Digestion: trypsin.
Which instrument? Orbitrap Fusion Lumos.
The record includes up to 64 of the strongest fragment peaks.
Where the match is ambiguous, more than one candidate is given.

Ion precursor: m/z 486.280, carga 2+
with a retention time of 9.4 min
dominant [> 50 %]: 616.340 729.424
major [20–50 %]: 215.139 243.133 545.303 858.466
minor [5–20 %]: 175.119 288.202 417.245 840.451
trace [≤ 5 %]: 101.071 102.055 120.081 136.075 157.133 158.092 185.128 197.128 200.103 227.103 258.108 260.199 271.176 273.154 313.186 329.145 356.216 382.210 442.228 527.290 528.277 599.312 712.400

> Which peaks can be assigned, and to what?
175.119 = y1, 288.202 = y2, 417.245 = y3, 545.303 = y4, 273.154 = y4²⁺, 616.340 = y5, 729.424 = y6, 858.466 = y7, 243.133 = b2, 356.216 = b3, 158.092 = y1-NH3, 271.176 = y2-NH3, 527.290 = y4-H2O, 528.277 = y4-NH3, 599.312 = y5-NH3, 712.400 = y6-NH3, 840.451 = y7-H2O, 215.139 = a2, 157.133 = int(LA-CO), 185.128 = int(LA), 200.103 = int(AQ), 258.108 = int(QE), 313.186 = int(LAQ), 329.145 = int(AQE), 442.228 = int(ELAQ), 101.071 = imm Q, 102.055 = imm E

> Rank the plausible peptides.
#1 LELAQELR (0.99)

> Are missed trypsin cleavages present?
No, none.

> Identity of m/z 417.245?
m/z 417.245 is labelled y3, which refers to the last 3 residues (ELR), charge 1+.

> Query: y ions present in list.
y1, y2, y3, y4, y5, y6 and y7.

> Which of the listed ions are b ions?
b2 and b3.